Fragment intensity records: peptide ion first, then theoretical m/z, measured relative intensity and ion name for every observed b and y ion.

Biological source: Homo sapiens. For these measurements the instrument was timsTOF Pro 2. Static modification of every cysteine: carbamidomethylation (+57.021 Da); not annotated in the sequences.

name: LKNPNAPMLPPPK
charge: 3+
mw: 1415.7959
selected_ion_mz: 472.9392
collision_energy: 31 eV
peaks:
(242.19,18) [b2]
(244.17,13) [y2]
(319.68,17) [b6^2+]
(341.22,100) [y3]
(356.23,15) [b3]
(368.21,17) [b7^2+]
(390.23,18) [y7^2+]
(438.27,100) [y4]
(453.28,8) [b4]
(551.36,26) [y5]
(567.32,12) [b5]
(638.36,40) [b6]
(652.36,10) [y12^2+]
(682.40,20) [y6]
(735.41,10) [b7]
(779.45,12) [y7]
(850.49,7) [y8]
(866.46,8) [b8]
(964.53,6) [y9]
(979.54,4) [b9]
(1061.58,11) [y10]
//

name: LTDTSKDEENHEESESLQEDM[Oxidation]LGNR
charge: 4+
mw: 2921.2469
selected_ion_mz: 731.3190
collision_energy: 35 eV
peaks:
(303.66,36) [y5^2+]
(346.18,15) [y3]
(425.69,36) [y7^2+]
(431.21,26) [b4]
(459.27,65) [y4]
(489.72,23) [y8^2+]
(606.30,86) [y5]
(646.34,12) [b6]
(700.30,17) [b12^2+]
(721.33,65) [y6]
(761.37,21) [b7]
(764.82,18) [b13^2+]
(850.37,100) [y7]
(872.86,27) [b15^2+]
(890.41,15) [b8]
(916.38,48) [b16^2+]
(952.41,26) [y16^2+]
(972.92,16) [b17^2+]
(978.43,34) [y8]
(1019.45,14) [b9]
(1036.95,27) [b18^2+]
(1101.47,20) [b19^2+]
(1133.50,12) [b10]
(1158.98,13) [b20^2+]
//

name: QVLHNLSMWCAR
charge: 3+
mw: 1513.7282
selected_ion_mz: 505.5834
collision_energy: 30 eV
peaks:
(296.66,21) [b5^2+]
(406.19,63) [y3]
(462.21,39) [y7^2+]
(478.28,49) [b4]
(592.27,61) [y4]
(592.32,20) [b5]
(635.30,85) [b10^2+]
(723.31,74) [y5]
(810.34,100) [y6]
(923.42,40) [y7]
(1037.47,62) [y8]
//

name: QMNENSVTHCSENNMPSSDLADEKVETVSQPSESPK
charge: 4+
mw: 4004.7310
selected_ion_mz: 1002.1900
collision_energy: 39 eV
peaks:
(331.20,55) [y3]
(530.27,76) [y10^2+]
(601.24,100) [b10^2+]
(644.33,30) [y6]
(709.28,82) [b12^2+]
(766.30,63) [b13^2+]
(772.89,66) [y14^2+]
(823.32,91) [b14^2+]
(888.84,63) [b15^2+]
(958.48,34) [y9]
(1041.44,54) [b9]
(1115.54,65) [y21^2+]
(1173.97,50) [b21^2+]
(1188.57,19) [y11]
(1238.08,44) [y23^2+]
(1295.10,71) [y24^2+]
//

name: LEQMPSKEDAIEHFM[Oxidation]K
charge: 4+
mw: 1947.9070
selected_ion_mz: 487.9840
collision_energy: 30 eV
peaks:
(243.13,73) [b2]
(289.64,100) [y4^2+]
(354.16,94) [y5^2+]
(371.19,38) [b3]
(410.70,59) [y6^2+]
(441.22,92) [y3]
(502.23,49) [b4]
(568.26,22) [y9^2+]
(578.28,44) [y4]
(675.82,43) [y11^2+]
(707.32,76) [y5]
(724.35,38) [y12^2+]
(789.87,49) [y13^2+]
(820.40,26) [y6]
(891.44,39) [y7]
(943.46,42) [b8]
(1006.47,29) [y8]
(1135.51,24) [y9]
(1263.60,27) [y10]
//

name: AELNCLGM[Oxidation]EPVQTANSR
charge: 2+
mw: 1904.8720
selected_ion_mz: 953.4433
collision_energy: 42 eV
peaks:
(428.21,96) [b4]
(447.23,48) [y4]
(548.28,76) [y5]
(588.24,58) [b5]
(676.34,100) [y6]
(701.33,44) [b6]
(758.35,50) [b7]
(872.46,52) [y8]
(905.39,55) [b8]
(1034.43,54) [b9]
(1148.54,39) [y10]
(1205.56,65) [y11]
(1230.55,44) [b11]
(1318.64,56) [y12]
(1478.67,40) [y13]
//

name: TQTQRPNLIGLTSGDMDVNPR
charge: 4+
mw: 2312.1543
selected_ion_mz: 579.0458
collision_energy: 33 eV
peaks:
(230.11,32) [b2]
(272.17,48) [y2]
(386.21,34) [y3]
(485.28,55) [y4]
(526.80,48) [b9^2+]
(555.31,41) [b10^2+]
(600.31,100) [y5]
(615.32,3) [b5]
(662.37,45) [b12^2+]
(731.35,36) [y6]
(801.40,18) [y15^2+]
(846.38,30) [y7]
(903.40,28) [y8]
(939.50,30) [b8]
(990.43,18) [y9]
(1052.58,34) [b9]
(1091.48,23) [y10]
(1109.61,25) [b10]
//

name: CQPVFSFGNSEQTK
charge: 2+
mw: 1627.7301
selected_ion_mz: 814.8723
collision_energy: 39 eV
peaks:
(289.10,100) [b2]
(485.22,64) [b4]
(592.29,52) [y5]
(719.32,57) [b6]
(763.36,57) [y7]
(910.43,53) [y8]
(997.46,67) [y9]
(1037.45,77) [b9]
(1144.53,41) [y10]
(1243.60,15) [y11]
(1340.65,31) [y12]
//

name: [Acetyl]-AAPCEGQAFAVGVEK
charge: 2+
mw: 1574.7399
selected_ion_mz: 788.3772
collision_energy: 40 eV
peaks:
(276.16,62) [y2]
(375.22,57) [y3]
(432.25,54) [y4]
(531.31,26) [y5]
(602.35,71) [y6]
(628.24,33) [b6]
(749.42,100) [y7]
(756.30,37) [b7]
(820.46,73) [y8]
(827.34,80) [b8]
(948.51,44) [y9]
(1005.54,38) [y10]
(1134.58,34) [y11]
(1294.61,38) [y12]
(1391.66,26) [y13]
//

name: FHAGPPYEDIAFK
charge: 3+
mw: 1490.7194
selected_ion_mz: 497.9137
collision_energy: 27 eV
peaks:
(255.63,59) [b5^2+]
(304.15,42) [b6^2+]
(356.17,74) [b3]
(365.22,88) [y3]
(413.19,100) [b4]
(478.30,45) [y4]
(491.75,84) [y8^2+]
(510.25,68) [b5]
(593.33,62) [y5]
(607.30,49) [b6]
(722.37,63) [y6]
(770.36,51) [b7]
(885.44,53) [y7]
(982.49,28) [y8]
(1014.43,24) [b9]
//

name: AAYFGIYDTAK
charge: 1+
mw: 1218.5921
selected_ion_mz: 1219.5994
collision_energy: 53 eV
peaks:
(434.22,27) [y4]
(510.23,76) [b5]
(597.29,100) [y5]
(623.32,86) [b6]
(710.37,52) [y6]
(767.39,49) [y7]
(786.38,33) [b7]
(901.41,33) [b8]
(914.46,54) [y8]
(1002.46,57) [b9]
(1073.49,21) [b10]
(1077.53,54) [y9]
//